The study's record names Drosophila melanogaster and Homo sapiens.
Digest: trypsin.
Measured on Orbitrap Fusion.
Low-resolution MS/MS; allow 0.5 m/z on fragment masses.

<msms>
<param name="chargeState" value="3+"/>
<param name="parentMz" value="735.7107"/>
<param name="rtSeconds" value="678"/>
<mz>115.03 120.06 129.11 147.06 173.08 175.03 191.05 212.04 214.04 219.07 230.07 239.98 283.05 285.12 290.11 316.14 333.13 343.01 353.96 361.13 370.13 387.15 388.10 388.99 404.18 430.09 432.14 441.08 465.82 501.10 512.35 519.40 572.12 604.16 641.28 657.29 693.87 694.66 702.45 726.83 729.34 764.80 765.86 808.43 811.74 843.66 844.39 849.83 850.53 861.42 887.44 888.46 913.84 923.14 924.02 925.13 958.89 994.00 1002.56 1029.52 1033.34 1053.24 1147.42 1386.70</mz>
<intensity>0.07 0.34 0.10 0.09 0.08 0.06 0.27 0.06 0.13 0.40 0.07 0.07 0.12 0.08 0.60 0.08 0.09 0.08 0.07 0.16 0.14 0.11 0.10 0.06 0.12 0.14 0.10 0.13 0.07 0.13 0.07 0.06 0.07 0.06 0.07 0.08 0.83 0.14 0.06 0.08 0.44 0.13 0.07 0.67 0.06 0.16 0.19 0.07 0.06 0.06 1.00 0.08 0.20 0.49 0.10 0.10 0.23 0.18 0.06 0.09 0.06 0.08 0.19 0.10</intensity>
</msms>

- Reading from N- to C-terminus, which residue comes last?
  Lysine (K).

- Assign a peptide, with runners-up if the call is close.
  FAAAASASAAPAAGGATEKKEEAK - almost certain, 99%

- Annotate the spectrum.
  immonium F at 120.06, y1-H2O at 129.11, y1 at 147.06, a2 at 191.05, b2 at 219.07, b3 at 290.11, a4 at 333.13, b4-H2O at 343.01, b4 at 361.13, a5 at 404.18, b5 at 432.14, b6-H2O at 501.10, b6 at 519.40, b7-H2O at 572.12, y5 at 604.16, y14 2+ at 693.87, y15 2+ at 729.34, y16 2+ at 764.80, y17 2+ at 808.43, y7-NH3 or y18 2+ at 844.39, y7 at 861.42, y19 2+ at 887.44, y20 2+ at 923.14, y21 2+ at 958.89, y22 2+ at 994.00, y23 2+ at 1029.52, y9 at 1033.34, y11 at 1147.42, y14 at 1386.70

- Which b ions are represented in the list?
  b2, b3, b4, b5 and b6.

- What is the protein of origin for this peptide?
  Large ribosomal subunit protein uL10 (RpLP0, P19889, Drosophila melanogaster), residues 275 to 298.

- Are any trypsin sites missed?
  The count is 2, after K19 and K20.